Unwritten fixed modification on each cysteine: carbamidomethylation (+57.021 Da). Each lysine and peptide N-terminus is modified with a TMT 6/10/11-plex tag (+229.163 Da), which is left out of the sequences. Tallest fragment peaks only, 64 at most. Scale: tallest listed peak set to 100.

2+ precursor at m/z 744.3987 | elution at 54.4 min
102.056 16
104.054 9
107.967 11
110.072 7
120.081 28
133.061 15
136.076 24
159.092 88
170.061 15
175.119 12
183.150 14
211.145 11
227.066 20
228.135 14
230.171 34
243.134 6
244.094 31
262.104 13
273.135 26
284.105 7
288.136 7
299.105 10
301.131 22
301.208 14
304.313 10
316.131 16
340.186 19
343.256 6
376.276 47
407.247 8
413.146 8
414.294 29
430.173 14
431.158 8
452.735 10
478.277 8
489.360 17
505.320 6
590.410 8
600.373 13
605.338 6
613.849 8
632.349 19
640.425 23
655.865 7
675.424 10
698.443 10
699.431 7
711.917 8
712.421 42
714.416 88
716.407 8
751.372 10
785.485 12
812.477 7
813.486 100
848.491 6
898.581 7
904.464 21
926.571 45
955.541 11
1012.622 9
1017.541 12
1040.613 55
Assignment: AIWNVINWEN
Confidence: confident
Modifications: only the fixed ones | Theoretical neutral mass: 1486.7772 Da | Precursor mass error: +3.8 ppm | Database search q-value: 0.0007 | Protein match: Superoxide dismutase [Mn], mitochondrial (Sod2, P07895) | Residues: 203-212 | Protein's organism: Rattus norvegicus | Peptide ends: one end was not made by the enzyme | Order taken from the database: none
Peak annotations:
- immonium E, 102.06
- y1, 133.06
- immonium W, 159.09
- int(IN), 228.14
- tag ion, 230.17
- y2-H2O, 244.09
- y2, 262.10
- int(WN-CO), 273.14
- int(WE-CO), 288.14
- int(WN), 301.13
- b1, 301.21
- int(WE), 316.13
- b2, 414.29
- y3-H2O, 430.17
- y3-NH3, 431.16
- b3, 600.37
- b4, 714.42
- a5, 785.49
- b5, 813.49
- a6, 898.58
- b6, 926.57
- a7, 1012.62
- b7, 1040.61

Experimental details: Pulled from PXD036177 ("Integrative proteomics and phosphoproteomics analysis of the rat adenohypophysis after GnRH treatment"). In terms of species, the sample is from Rattus norvegicus. Recorded for this sample: material: adenohypophysis; multiplexed conditions: negative control and GnRH (gonadorelin) treated. The protease here was trypsin. The peptide ions were fragmented by HCD; the mass spectrometer was Q Exactive HF.